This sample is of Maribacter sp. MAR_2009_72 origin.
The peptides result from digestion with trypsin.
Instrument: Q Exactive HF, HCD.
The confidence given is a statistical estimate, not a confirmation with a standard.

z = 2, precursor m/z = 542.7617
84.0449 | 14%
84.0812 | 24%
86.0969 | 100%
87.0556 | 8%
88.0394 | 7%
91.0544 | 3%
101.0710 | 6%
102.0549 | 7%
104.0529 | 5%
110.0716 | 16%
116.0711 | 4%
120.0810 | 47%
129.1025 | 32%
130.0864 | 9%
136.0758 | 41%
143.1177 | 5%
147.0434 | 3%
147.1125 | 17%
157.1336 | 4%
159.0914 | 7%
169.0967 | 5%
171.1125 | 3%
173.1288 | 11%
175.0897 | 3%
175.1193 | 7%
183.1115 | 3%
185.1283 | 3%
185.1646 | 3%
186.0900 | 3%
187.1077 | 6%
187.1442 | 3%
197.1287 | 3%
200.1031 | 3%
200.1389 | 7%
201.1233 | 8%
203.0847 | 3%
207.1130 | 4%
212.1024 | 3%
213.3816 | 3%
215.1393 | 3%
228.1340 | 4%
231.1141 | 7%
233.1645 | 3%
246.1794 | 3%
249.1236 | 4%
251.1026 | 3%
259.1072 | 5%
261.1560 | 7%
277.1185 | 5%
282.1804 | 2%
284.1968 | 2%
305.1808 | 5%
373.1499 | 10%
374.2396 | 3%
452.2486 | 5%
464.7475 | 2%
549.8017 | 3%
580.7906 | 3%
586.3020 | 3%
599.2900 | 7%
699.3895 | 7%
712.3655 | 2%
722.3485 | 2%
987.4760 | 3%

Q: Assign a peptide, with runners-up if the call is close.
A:
1. [Gln->pyro-Glu]-QFNLM[Oxidation]FGTK, probability 99%

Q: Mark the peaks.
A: 147.1125 -> y1 +K; 305.1808 -> y3 +GT; 452.2486 -> y4 +F; 599.2900 -> y5 +M[Oxidation]; 712.3655 -> y6 +L; 259.1072 -> b2 +[Gln->pyro-Glu]-QF; 373.1499 -> b3 +N; 129.1025 -> y1-H2O; 130.0864 -> y1-NH3; 84.0449 -> a1; 231.1141 -> a2; 200.1389 -> int(NL-CO); 228.1340 -> int(NL); 84.0812 -> immonium K-NH3; 86.0969 -> immonium L/I; 87.0556 -> immonium N; 101.0710 -> immonium Q; 104.0529 -> immonium M; 120.0810 -> immonium F

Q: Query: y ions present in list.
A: y1, y3, y4, y5 and y6.